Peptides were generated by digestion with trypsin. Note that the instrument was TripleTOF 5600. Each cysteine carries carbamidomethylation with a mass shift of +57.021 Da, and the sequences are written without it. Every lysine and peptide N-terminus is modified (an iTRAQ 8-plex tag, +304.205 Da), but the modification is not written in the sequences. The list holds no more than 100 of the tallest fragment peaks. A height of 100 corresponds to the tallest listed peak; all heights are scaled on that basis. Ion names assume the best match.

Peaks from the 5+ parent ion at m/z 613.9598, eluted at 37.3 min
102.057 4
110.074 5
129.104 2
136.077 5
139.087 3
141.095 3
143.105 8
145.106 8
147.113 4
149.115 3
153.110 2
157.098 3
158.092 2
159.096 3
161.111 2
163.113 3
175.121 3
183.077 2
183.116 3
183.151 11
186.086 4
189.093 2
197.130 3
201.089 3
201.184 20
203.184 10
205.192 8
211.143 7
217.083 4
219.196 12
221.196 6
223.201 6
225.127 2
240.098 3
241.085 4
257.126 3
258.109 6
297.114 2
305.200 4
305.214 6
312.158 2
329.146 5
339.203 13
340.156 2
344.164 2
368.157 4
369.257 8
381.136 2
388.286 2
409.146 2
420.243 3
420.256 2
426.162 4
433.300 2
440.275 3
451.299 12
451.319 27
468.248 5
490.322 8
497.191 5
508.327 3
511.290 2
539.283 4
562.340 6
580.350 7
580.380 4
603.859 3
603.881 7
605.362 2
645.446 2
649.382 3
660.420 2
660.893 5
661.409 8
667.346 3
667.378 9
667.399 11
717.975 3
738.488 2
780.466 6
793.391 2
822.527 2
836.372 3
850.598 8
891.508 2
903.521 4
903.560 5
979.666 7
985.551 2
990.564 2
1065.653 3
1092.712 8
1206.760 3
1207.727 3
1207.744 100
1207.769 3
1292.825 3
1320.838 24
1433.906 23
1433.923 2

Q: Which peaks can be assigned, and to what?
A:
| m/z | ion |
|---|---|
| 451.319 | y1+ +K |
| 580.350 | y2+ +E |
| 667.399 | y3+ +S |
| 780.466 | y4+ +L |
| 369.257 | b1++ +K |
| 850.598 | b2+ +L |
| 490.322 | b3++ +E |
| 1092.712 | b4+ +L |
| 1207.744 | b5+ +D |
| 1320.838 | b6+ +I |
| 1433.923 | b7+ +L |
| 822.527 | b9++ +PL |
| 562.340 | y2-H2O+ |
| 649.382 | y3-H2O+ |
| 891.508 | y5-H2O+ |
| 539.283 | y7-NH3++ |
| 329.146 | internal QEA |
| 339.203 | internal PLQ |
| 305.214 | tag ion |

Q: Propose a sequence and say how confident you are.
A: KLELDILPLQEANAELSEK
Estimated confidence: 0.99

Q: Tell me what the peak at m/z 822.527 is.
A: m/z 822.527 is assigned as b9++, that is, the first 9 residues (KLELDILPL), charge 2+.

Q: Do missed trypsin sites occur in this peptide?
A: Missed after K1; count 1.

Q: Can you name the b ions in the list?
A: b1, b2, b3, b4, b5, b6, b7 and b9.

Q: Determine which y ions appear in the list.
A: y1, y2, y3 and y4.